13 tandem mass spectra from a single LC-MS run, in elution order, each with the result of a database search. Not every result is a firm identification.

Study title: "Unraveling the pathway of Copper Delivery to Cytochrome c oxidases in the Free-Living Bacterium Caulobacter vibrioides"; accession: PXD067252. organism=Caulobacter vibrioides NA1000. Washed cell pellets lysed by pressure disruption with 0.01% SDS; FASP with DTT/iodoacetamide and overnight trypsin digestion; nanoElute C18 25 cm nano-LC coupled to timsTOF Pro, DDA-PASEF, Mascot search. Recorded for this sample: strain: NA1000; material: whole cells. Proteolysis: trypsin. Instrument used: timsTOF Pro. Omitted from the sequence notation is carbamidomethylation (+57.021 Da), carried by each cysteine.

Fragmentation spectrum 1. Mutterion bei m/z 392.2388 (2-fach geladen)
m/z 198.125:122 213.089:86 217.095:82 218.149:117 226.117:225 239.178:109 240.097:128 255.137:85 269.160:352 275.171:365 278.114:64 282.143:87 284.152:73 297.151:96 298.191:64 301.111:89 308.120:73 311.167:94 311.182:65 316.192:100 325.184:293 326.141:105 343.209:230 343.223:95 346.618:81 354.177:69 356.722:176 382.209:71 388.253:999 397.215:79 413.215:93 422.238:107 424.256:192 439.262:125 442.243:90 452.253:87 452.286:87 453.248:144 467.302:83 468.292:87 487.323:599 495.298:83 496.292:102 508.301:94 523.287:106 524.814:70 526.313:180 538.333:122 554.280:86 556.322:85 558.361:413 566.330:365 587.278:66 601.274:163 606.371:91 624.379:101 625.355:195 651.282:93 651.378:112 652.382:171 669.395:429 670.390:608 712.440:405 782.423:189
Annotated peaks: 198.125: a3, 218.149: y2, 226.117: b3, 269.160: a4, 275.171: y3, 297.151: b4, 325.184: int(AT[Dehydrated]AV), 356.722: y8^2, 388.253: y4, 487.323: y5, 538.333: a7, 558.361: y6, 566.330: b7, 624.379: y7-NH3, 712.440: y8
Call: AAT[Dehydrated]AVLGAK
P(correct): 90%
PTMs: dehydration on T3; Molecular formula: C35H62N10O10; Bond coverage: 6 of 8; Source protein: Zinc protease (CCNA_03509, A0A0H3CBS2); Measured neutral mass: 782.463 Da

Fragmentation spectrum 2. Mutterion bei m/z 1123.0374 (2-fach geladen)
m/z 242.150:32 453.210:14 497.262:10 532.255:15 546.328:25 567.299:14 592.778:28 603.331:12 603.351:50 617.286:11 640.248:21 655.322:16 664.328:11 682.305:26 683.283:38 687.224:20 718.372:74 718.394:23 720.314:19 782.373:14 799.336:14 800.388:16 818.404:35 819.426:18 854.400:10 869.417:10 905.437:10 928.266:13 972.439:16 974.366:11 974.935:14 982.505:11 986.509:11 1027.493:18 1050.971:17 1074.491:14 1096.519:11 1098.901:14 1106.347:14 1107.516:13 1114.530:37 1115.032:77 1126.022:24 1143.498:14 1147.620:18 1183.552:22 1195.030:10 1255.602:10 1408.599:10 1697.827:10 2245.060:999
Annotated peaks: 546.328: y5, 603.351: y6, 718.372: y7, 800.388: b8-NH3, 819.426: y8, 1096.519: y10, 1114.530: precursor-NH3^2, 1115.032: precursor-NH3^2 isotope, 1183.552: y11, 2245.060: precursor
Call: VSLNSTNTSSASNYTN[Deamidated]GGTIQK
P(correct): 90%
PTMs: deamidation on N16; Molecular formula: C91H149N27O39; Bond coverage: 6 of 21; Source protein: TadG/vWA-family protein CpaL (cpaL, A0A0H3C404); Measured neutral mass: 2244.060 Da

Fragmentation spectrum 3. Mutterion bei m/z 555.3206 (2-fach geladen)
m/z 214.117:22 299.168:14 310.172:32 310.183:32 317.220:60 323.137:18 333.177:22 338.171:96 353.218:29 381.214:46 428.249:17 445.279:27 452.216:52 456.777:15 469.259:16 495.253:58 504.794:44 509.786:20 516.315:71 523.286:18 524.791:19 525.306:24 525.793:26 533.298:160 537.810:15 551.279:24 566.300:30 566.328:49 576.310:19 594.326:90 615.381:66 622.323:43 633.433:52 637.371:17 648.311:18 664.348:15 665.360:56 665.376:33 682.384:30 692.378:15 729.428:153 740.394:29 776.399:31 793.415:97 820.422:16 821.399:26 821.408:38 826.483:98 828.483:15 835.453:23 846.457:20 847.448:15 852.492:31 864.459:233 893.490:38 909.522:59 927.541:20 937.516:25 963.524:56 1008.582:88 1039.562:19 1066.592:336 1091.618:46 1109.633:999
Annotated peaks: 214.117: int(AAA), 317.220: y3, 428.249: y4-NH3, 445.279: y4, 516.315: y5, 523.286: b5, 566.328: a6, 576.310: b6-H2O, 594.326: b6, 637.371: a7, 665.360: b7, 776.399: b8-NH3, 793.415: b8, 846.457: b9-H2O, 847.448: b9-NH3, 864.459: b9, 963.524: b10, 1109.633: precursor
Call: IVQE[Dehydrated]AAAQAVK
P(correct): 80%
Measured neutral mass: 1108.627 Da

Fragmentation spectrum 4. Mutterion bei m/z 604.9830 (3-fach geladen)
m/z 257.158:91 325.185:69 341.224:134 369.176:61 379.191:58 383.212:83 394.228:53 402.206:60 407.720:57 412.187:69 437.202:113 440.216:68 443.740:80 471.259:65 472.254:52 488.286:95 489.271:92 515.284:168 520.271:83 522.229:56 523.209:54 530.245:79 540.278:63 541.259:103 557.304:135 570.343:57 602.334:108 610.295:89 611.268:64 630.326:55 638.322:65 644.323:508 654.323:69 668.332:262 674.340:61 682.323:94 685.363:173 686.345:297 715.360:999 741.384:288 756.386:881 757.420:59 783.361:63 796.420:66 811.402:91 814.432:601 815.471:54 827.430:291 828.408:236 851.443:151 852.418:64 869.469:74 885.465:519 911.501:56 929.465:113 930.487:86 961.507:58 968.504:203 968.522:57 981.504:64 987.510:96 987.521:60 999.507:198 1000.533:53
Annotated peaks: 402.206: b4, 407.720: b8^2, 471.259: y4-NH3, 488.286: y4, 515.284: b5, 520.271: b11-H2O^2, 540.278: y5-NH3, 557.304: y5, 644.323: b6, 654.323: b14-H2O^2, 668.332: y6-NH3, 685.363: y6, 715.360: b7, 741.384: y15-NH3^2, 756.386: y7, 796.420: b8-H2O, 814.432: b8, 827.430: y8, 885.465: b9, 968.504: b10-H2O, 981.504: y10-H2O, 999.507: y10
Call: KGESLEAVATAAQS[Dehydrated]NVQK
P(correct): 90%
PTMs: dehydration on S14; Molecular formula: C76H129N23O28; Bond coverage: 11 of 17; Source protein: Parvulin-like PPIase (CCNA_01971, A0A0H3C975); Measured neutral mass: 1811.927 Da

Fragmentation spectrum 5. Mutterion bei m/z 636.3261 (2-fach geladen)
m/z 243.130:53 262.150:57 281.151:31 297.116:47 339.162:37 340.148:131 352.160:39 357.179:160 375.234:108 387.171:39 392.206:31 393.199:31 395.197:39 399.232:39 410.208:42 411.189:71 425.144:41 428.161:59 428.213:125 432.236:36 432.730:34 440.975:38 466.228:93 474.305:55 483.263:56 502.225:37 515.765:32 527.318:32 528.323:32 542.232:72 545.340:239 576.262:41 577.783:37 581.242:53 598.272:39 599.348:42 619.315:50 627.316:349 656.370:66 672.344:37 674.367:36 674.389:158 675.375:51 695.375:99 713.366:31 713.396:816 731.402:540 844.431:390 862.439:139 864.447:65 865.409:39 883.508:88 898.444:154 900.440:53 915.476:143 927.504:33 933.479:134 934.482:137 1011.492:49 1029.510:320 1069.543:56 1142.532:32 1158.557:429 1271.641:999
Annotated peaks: none made
Call: unknown
Measured neutral mass: 1270.638 Da

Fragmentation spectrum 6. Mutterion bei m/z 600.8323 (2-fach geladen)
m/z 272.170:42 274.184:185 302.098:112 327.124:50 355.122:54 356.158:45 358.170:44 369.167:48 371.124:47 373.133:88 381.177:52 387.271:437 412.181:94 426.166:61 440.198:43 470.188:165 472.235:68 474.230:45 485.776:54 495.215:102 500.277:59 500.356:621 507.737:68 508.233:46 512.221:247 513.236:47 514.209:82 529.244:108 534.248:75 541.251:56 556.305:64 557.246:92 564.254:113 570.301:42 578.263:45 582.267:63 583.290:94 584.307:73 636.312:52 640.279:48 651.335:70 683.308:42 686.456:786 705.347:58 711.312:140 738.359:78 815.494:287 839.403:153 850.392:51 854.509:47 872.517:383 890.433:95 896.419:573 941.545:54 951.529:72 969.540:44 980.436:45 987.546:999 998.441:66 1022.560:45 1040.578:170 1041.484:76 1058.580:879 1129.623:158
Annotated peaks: 274.184: y2, 302.098: int(N[Deamidated]GE), 373.133: int(AN[Deamidated]GE), 387.271: y3, 500.356: y4, 556.305: y11-H2O^2, 686.456: y6, 815.494: y7, 854.509: y8-H2O, 872.517: y8, 969.540: y9-H2O, 987.546: y9, 1040.578: y10-H2O, 1058.580: y10, 1129.623: y11
Call: AAAN[Deamidated]GESVILVR
P(correct): 99%
PTMs: deamidation on N4; Molecular formula: C51H89N15O18; Bond coverage: 9 of 11; Source protein: Pyruvate, phosphate dikinase (CCNA_01538, A0A0H3C7L8); Measured neutral mass: 1199.650 Da

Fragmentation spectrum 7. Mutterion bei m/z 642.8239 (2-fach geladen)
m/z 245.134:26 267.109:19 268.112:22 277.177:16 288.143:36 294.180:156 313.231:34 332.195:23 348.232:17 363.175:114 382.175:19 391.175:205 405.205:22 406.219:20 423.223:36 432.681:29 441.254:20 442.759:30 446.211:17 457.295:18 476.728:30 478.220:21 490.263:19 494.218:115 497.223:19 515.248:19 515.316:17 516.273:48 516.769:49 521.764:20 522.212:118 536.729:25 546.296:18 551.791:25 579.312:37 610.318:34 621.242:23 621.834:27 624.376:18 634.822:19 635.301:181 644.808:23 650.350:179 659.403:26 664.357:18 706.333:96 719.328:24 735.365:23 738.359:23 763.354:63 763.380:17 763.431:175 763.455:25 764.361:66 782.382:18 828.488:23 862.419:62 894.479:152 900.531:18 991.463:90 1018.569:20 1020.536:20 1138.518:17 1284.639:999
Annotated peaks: 294.180: y2, 363.175: a4, 382.175: b8^2, 391.175: b4, 423.223: y3, 494.218: a5, 516.273: y9^2, 516.769: y9^2 isotope, 522.212: b5, 551.791: y10^2, 579.312: y5, 635.301: b6, 650.350: y6, 706.333: b7, 763.354: b8, 763.431: y7, 862.419: b9, 894.479: y8, 991.463: b10, 1138.518: b11, 1284.639: precursor
Call: [Glu->pyro-Glu]-EAAHMLAGVEFK
P(correct): 70%
Measured neutral mass: 1283.633 Da

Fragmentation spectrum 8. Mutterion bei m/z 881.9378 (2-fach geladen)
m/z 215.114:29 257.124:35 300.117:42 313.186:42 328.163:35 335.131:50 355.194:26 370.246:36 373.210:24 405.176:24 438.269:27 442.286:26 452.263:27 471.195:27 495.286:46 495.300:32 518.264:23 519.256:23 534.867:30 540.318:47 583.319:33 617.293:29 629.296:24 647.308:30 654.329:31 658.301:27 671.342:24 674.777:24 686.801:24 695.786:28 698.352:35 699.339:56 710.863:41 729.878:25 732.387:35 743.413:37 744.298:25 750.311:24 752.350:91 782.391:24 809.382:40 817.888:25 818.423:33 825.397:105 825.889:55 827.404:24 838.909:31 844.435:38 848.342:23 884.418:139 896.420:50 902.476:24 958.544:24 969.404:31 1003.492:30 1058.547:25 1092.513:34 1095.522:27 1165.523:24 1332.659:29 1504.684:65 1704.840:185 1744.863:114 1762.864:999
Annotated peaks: 518.264: b5, 583.319: y5, 629.296: b6-H2O, 647.308: b6, 698.352: y6, 752.350: b14^2, 825.397: y15^2, 1003.492: y9, 1332.659: y12
Call: LPGYSQ[Deamidated]LTFGDHDAIK
P(correct): 85%
PTMs: deamidation on Q6; Molecular formula: C80H119N19O26; Bond coverage: 8 of 15; Source protein: Acetylornithine aminotransferase 2 (argD2, Q9A652); Measured neutral mass: 1761.861 Da

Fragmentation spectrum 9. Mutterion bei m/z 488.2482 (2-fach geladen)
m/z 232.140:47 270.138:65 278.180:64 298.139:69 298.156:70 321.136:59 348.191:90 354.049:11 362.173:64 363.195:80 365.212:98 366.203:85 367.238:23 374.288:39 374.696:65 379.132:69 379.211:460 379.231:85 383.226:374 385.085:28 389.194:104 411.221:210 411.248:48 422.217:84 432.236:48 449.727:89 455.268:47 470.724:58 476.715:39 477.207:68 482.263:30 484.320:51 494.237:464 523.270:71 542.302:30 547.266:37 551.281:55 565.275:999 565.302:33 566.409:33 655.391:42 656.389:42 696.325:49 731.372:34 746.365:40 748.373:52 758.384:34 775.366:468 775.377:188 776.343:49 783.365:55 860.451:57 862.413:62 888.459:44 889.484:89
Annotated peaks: 232.140: y2, 298.139: b3, 379.211: y3, 411.221: b4, 422.217: y8-NH3^2, 477.207: y4-NH3, 482.263: b5, 494.237: y4, 547.266: y5-H2O, 565.275: y5, 783.365: b8-H2O, 860.451: y8
Call: DIS[Dehydrated]LADFGR
P(correct): 55%
Other possibilities: D[Dehydrated]ISLADFGR - 30%
The site of the modification is ambiguous.
Source protein: Adenosylhomocysteinase (ahcY, Q9ABH0); Measured neutral mass: 974.482 Da

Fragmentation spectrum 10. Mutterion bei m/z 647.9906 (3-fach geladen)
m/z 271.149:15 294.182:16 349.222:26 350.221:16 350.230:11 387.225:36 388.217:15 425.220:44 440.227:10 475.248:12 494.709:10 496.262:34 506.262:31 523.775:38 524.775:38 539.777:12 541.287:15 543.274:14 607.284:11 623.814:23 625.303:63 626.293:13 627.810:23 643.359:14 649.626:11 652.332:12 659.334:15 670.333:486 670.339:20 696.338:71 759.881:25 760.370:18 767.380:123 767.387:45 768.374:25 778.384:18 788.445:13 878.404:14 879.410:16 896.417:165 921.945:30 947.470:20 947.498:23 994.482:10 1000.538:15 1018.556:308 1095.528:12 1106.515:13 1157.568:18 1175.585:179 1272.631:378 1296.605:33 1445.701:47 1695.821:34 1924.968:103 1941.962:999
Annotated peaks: 271.149: b5^2, 294.182: y2, 425.220: y3, 440.227: int(RPGE), 496.262: y4, 506.262: int(PPT[Dehydrated]VE), 523.775: b10^2, 541.287: b5, 607.284: y5-H2O, 623.814: b12^2, 625.303: y5, 627.810: y12-H2O^2, 652.332: b6-H2O, 659.334: b13^2, 670.333: b6, 696.338: y6, 767.380: y7, 767.387: b7, 778.384: y15^2, 878.404: y8-H2O, 896.417: y8, 921.945: y17^2, 947.470: b9, 1157.568: b11-H2O, 1175.585: b11, 1272.631: y12, 1941.962: precursor
Call: VMRPGEPPT[Dehydrated]VEAAEAMFK
P(correct): 90%
PTMs: dehydration on T9; Molecular formula: C86H136N22O25S2; Bond coverage: 13 of 17; Source protein: DNA-directed RNA polymerase subunit beta (rpoB, B8GZW7); Measured neutral mass: 1940.950 Da

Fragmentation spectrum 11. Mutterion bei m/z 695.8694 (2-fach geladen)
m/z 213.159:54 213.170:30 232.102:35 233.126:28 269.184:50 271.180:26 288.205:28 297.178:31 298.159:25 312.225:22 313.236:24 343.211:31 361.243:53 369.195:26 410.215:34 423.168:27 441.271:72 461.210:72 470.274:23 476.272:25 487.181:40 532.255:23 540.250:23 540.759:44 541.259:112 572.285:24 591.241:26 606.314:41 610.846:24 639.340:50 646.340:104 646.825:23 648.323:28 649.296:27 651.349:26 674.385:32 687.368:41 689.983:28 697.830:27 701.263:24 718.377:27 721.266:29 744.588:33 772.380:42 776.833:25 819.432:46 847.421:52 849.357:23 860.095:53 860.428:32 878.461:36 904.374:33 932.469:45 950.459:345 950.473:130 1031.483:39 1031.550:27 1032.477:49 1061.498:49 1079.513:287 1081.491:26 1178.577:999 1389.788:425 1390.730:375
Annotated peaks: 213.159: b2, 312.225: b3, 361.243: y3, 410.215: y7^2, 441.271: b4, 476.272: y4, 540.250: y9^2, 639.340: y5, 646.340: y11^2, 687.368: precursor-NH3^2, 718.377: y6-H2O, 819.432: y7, 932.469: y8-H2O, 950.459: y8, 1061.498: y9-H2O, 1079.513: y9, 1178.577: y10, 1390.730: precursor
Call: VLVEMT[Dehydrated]PYDLTK
P(correct): 85%
PTMs: dehydration on T6; Molecular formula: C64H103N13O19S; Bond coverage: 8 of 11; Source protein: Translation initiation factor IF-1 (infA, Q9A5V4); Measured neutral mass: 1389.724 Da

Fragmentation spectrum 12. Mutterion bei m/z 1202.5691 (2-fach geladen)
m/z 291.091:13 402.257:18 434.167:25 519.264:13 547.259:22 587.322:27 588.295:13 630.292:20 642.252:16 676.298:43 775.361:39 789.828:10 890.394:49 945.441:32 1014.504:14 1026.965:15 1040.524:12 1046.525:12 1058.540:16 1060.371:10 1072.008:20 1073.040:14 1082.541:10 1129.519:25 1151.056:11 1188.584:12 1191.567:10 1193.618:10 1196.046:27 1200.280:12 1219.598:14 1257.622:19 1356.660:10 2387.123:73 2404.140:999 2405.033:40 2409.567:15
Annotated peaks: 434.167: b4, 547.259: b5, 587.322: y5, 676.298: b6, 775.361: b7, 890.394: b8, 945.441: y8, 1014.504: y19^2, 1040.524: y9-H2O, 1058.540: y9, 1072.008: y20^2, 1129.519: b11-H2O, 1257.622: y11, 1356.660: y12, 2404.140: precursor
Call: NFDGLEVDGTVAQIN[Deamidated]QDGQLNR
P(correct): 55%
Other possibilities: NFDGLEVDGTVAQINQ[Deamidated]DGQLNR - 35%
The site of the modification is ambiguous.
Source protein: TonB-dependent outer membrane receptor ChvT (chvT, A0A0H3CCA6); Measured neutral mass: 2403.124 Da

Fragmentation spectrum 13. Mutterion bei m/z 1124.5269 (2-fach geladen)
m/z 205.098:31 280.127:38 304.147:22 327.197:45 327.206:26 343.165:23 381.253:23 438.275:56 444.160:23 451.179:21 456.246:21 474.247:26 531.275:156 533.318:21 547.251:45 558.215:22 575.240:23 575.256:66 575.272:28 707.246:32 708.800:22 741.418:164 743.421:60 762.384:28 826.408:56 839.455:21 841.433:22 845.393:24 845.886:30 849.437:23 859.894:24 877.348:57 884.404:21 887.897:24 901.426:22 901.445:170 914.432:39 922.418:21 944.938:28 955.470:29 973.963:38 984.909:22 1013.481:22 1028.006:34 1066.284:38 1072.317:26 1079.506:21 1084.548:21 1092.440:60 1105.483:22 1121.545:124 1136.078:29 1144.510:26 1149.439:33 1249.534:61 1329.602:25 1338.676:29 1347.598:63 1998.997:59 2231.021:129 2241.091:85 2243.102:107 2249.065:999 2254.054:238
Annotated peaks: 304.147: y3, 343.165: y4-H2O, 456.246: y5-H2O, 531.275: y6, 707.246: b6, 741.418: y8, 877.348: b8, 901.445: y9, 1092.440: b11, 1329.602: b14-H2O, 1347.598: b14
Call: NPN[Deamidated]GYCGIGGTGVVCPIGLGVEG
P(correct): 70%
Other possibilities: N[Deamidated]PNGYCGIGGTGVVCPIGLGVEG - 20%
The site of the modification is ambiguous.
Source protein: Peptide methionine sulfoxide reductase MsrA 1 (msrA1, Q9A9I6); Measured neutral mass: 2247.039 Da